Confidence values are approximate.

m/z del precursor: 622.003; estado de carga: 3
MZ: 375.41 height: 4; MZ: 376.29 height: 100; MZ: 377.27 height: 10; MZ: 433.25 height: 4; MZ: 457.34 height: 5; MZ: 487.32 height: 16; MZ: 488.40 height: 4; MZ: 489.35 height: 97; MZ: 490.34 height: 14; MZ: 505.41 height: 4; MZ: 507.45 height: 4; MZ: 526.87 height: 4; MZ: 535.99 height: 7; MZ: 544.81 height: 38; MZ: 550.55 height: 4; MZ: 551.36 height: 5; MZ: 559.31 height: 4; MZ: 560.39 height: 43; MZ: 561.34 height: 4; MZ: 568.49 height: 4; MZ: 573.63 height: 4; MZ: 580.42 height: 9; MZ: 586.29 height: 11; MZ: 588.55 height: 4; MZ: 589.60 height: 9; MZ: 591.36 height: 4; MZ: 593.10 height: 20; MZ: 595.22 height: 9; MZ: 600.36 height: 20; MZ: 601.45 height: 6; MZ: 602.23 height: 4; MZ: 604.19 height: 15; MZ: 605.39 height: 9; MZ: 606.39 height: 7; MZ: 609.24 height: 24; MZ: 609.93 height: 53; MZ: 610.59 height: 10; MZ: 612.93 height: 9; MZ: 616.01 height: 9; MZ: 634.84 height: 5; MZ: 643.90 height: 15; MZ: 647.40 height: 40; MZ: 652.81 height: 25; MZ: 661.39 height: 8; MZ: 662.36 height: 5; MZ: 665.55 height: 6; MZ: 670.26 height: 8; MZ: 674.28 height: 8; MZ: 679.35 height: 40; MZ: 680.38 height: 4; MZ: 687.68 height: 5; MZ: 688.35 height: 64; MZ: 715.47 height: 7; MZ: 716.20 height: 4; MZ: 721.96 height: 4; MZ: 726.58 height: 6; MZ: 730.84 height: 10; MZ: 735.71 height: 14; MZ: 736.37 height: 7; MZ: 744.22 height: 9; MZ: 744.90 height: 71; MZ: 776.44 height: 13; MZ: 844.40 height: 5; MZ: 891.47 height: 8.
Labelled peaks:
mz,ion
376.29,y1
489.35,y2
560.39,y3
647.40,y4
776.44,y5
891.47,y6
457.34,b2
586.29,b3
715.47,b4
844.40,b5
487.32,b6++
544.81,b7++
609.24,b8++
652.81,b9++
688.35,b10++
744.90,b11++
600.36,b8-H2O++
643.90,b9-H2O++
679.35,b10-H2O++
616.01,prec-H2O+++
377.27,y1 isotope
490.34,y2 isotope
561.34,y3 isotope
Proposed sequence: K[+229.1629]VEEEEDESALK[+229.1629] (more likely than not); alternatively [+229.1629]-KVEEEEDESALK[+229.1629] (less likely)
Protein: DNA replication licensing factor MCM6 (MCM6, Q14566); Precursor neutral mass: 1862.987 Da

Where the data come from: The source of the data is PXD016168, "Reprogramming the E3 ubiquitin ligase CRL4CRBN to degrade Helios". The sample analysed here came from Homo sapiens. The sample: run type: fraction series; strain: Jurkat; material: cells; health: T-cell acute lymphoblastic leukemia cell line; time: 4 hours; tmt channels: vehicle (DMSO) x3, ALV1 1 µM, ALV2 1 µM; fraction: 1. Proteins were cut into peptides with trypsin. The mass spectrometer used was Orbitrap Fusion Lumos, with CID as the fragmentation method. Fragment masses are of low resolution, good to about 0.5 m/z.